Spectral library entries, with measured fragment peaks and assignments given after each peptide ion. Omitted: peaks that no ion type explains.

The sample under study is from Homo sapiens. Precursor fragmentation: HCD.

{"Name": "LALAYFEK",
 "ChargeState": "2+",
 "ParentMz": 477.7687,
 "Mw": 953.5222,
 "peakList": [[120.081,15.6,"imm(F)"],[129.102,16.7,"y1-18"],[130.084,3.1,"y1-17"],[136.075,15.9,"imm(Y)"],[147.112,7.4,"y1"],[157.133,73.8,"a2"],[185.128,54.0,"b2"],[256.164,6.4,"int ALA"],[258.143,19.5,"y2-18"],[276.153,18.7,"y2"],[277.116,4.3,"int FE"],[348.191,7.0,"int LAY"],[423.223,29.2,"y3"],[586.286,49.1,"y4"],[657.324,65.6,"y5"],[770.405,100.0,"y6"],[841.439,63.0,"y7"]]}
Match confidence: 0.99

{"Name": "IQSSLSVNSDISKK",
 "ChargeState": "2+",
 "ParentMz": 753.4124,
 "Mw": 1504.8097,
 "peakList": [[101.071,36.3,"imm(Q)"],[129.102,77.1,"y1-18"],[130.086,22.8,"y1-17"],[147.113,43.2,"y1"],[214.154,7.4,"a2"],[225.123,37.8,"b2-17"],[242.149,76.5,"b2"],[329.181,14.0,"b3"],[362.238,31.3,"y3"],[398.204,9.1,"b4-18"],[475.322,20.3,"y4"],[545.804,7.7,"y10^2+"],[677.379,13.5,"y6"],[688.357,27.5,"y13-17^2+"],[791.426,29.4,"y7"],[890.496,27.7,"y8"],[977.523,67.2,"y9"],[1090.593,18.7,"y10"],[1177.629,23.8,"y11"],[1247.638,7.1,"y12-17"],[1264.674,100.0,"y12"]]}
Match confidence: 0.99

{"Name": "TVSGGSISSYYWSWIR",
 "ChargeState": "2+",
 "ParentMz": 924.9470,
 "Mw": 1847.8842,
 "peakList": [[136.075,24.1,"imm(Y)"],[145.059,8.8,"int SG"],[159.091,32.0,"imm(W)"],[159.111,6.3,"int VS-28"],[169.096,8.5,"int VS-18"],[173.127,100.0,"a2"],[175.118,25.9,"y1"],[187.106,8.7,"int VS"],[201.122,41.6,"b2"],[202.081,7.8,"int SGG"],[270.143,5.7,"b3-18"],[288.155,7.2,"b3"],[288.201,10.2,"y2"],[289.112,14.1,"int SGGS"],[374.203,7.5,"a5"],[384.185,17.0,"b5-18"],[402.196,9.4,"b5"],[471.216,14.7,"b6-18"],[474.282,9.2,"y3"],[561.312,26.1,"y4"],[584.300,5.8,"b7-18"],[747.390,25.4,"y5"],[910.450,34.2,"y6"],[1073.511,27.4,"y7"],[1160.542,37.3,"y8"],[1247.576,88.8,"y9"],[1360.666,25.0,"y10"],[1447.692,10.5,"y11"],[1504.704,10.8,"y12"],[1561.732,13.4,"y13"],[1648.764,43.2,"y14"]]}
Match confidence: 0.99

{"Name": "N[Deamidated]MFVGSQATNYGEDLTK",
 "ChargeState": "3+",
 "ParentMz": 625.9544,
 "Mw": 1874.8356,
 "peakList": [[120.081,47.6,"imm(F)"],[129.103,7.8,"y1-18"],[130.087,5.1,"y1-17"],[136.076,37.5,"imm(Y)"],[147.113,11.2,"y1"],[198.088,4.8,"int SQ-18"],[216.099,13.7,"int SQ"],[219.081,100.0,"a2"],[219.150,27.1,"int FV-28"],[229.065,4.2,"b2-18"],[230.151,3.8,"y2-18"],[247.076,79.7,"b2"],[247.145,11.3,"int FV"],[248.162,19.1,"y2"],[255.110,7.5,"int GSQ-18"],[273.120,10.8,"int GSQ"],[302.099,6.8,"int GED"],[304.166,4.5,"int FVG"],[344.158,9.6,"int GSQA"],[361.246,12.4,"y3"],[372.191,5.0,"int VGSQ"],[394.145,47.4,"b3"],[413.204,4.0,"y7^2+"],[465.164,4.8,"int YGED"],[476.273,17.8,"y4"],[493.214,9.4,"b4"],[550.238,6.3,"b5"],[605.318,11.8,"y5"],[611.294,9.6,"y11-18^2+"],[637.272,3.8,"b6"],[644.334,3.6,"y6-18"],[655.306,3.6,"y12-17^2+"],[662.338,88.7,"y6"],[683.320,8.3,"y13-18^2+"],[683.818,10.2,"y13-17^2+"],[733.351,4.7,"y14-17^2+"],[747.320,4.1,"b7-18"],[765.322,4.7,"b7"],[807.388,3.6,"y7-18"],[825.402,55.4,"y7"],[836.365,6.7,"b8"],[922.419,13.7,"y8-17"],[939.445,44.7,"y8"],[1023.468,9.5,"y9-17"],[1040.493,35.3,"y9"],[1093.523,10.7,"y10-18"],[1094.511,10.4,"y10-17"],[1111.531,28.3,"y10"],[1222.556,4.3,"y11-17"],[1366.620,4.6,"y13-17"],[1383.644,9.2,"y13"]]}
Match confidence: 0.99